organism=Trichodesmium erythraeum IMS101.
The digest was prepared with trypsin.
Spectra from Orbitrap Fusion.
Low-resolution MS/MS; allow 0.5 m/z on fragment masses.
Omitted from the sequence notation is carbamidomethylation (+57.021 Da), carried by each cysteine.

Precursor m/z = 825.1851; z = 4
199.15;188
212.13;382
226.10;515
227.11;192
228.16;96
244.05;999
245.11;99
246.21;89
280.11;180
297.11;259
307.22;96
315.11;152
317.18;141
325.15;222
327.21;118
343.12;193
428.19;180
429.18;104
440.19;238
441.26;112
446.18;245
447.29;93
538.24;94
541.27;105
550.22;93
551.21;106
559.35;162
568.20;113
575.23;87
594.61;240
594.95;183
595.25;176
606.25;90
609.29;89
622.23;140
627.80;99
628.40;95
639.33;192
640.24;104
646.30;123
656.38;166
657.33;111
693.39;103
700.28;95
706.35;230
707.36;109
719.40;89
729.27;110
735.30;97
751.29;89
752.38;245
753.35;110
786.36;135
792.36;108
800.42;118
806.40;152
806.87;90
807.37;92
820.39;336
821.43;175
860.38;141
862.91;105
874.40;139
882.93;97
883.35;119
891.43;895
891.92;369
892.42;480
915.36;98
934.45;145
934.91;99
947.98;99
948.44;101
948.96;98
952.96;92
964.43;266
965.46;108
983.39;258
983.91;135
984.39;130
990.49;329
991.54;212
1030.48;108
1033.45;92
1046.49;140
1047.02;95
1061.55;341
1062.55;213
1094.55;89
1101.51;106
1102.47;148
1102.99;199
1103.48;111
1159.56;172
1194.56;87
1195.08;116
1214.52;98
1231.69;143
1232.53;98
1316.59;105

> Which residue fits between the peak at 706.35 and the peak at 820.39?
The residue matching the gap of 114.04 is asparagine (N), residue mass 114.04.

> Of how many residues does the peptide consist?
Its length is 31 residues.

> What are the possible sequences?
ENVPNIDQAIISVHGHNDLGLAVANFLEAVK
Chance of being right: 0.99
Also possible: none close

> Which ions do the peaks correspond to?
b2 at 244.05, y8 at 891.43, b2-H2O at 226.10, y10 at 1061.55, y7 at 820.39, y9 at 990.49, b9-NH3 at 964.43, y4 at 446.18, b4 at 440.19, y6 at 706.35, y9 M+1 at 991.54, b3 at 343.12, y4-H2O at 428.19, y7 M+1 at 821.43, y22^2 at 1159.56, y5 at 559.35, a3 at 315.11, y21^2 at 1102.47, y12 at 1231.69, y3 at 317.18, y20^2 at 1046.49, y8-NH3 at 874.40, y6 M+1 at 707.36, b9-NH3 M+1 at 965.46, y5-H2O at 541.27, b16^2 at 862.91, y12 M+1 at 1232.53, y4 M+1 at 447.29, y18^2 at 952.96, b10 at 1094.55, y23^2 at 1194.56

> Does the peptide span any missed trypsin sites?
None present.

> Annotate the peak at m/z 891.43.
m/z 891.43 is assigned as y8, that is, the last 8 residues (ANFLEAVK), charge 1+.

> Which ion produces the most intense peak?
The ion observed at m/z 244.05 is b2. It represents the first 2 residues (EN), charge 1+.